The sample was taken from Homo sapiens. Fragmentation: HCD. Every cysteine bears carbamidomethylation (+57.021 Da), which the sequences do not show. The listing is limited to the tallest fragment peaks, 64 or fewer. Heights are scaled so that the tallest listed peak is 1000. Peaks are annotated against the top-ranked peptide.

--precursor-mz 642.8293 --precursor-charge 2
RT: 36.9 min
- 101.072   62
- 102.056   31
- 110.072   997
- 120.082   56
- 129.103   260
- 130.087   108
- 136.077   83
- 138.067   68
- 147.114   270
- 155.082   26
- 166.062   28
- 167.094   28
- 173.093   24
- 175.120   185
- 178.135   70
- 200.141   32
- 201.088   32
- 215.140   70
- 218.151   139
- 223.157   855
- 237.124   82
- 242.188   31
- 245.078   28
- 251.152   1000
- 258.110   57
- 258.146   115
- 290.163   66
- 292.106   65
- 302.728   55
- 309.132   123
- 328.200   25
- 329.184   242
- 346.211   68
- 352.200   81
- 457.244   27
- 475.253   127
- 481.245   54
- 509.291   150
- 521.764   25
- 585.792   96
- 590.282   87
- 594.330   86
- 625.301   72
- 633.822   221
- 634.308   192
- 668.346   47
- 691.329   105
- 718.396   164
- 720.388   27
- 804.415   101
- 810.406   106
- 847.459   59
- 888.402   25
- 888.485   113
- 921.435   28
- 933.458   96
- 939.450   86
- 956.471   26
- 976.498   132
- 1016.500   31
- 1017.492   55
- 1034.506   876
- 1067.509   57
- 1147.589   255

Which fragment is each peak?
Q immonium = 101.072, E immonium = 102.056, H immonium = 110.072, y1-H2O = 129.103, y1-NH3 = 130.087, y1 = 147.114, y2-H2O = 200.141, internal-LT = 215.140, y2 = 218.151, a2 = 223.157, internal-DE = 245.078, b2 = 251.152, internal-EQ = 258.110, y3-H2O = 328.200, y3-NH3 = 329.184, y3 = 346.211, b3 = 352.200, y4-H2O = 457.244, y4 = 475.253, b4 = 481.245, y5 = 590.282, b5 = 594.330, prec-H2O^2 = 633.822, y6 = 691.329, y7 = 804.415, b7 = 810.406, b8-H2O = 921.435, y8 = 933.458, b8 = 939.450, y9-H2O = 1016.500, y9 = 1034.506, b9 = 1067.509, y10 = 1147.589

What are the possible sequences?
HLTELTDEQAK, 99%

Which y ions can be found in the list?
y1, y2, y3, y4, y5, y6, y7, y8, y9 and y10.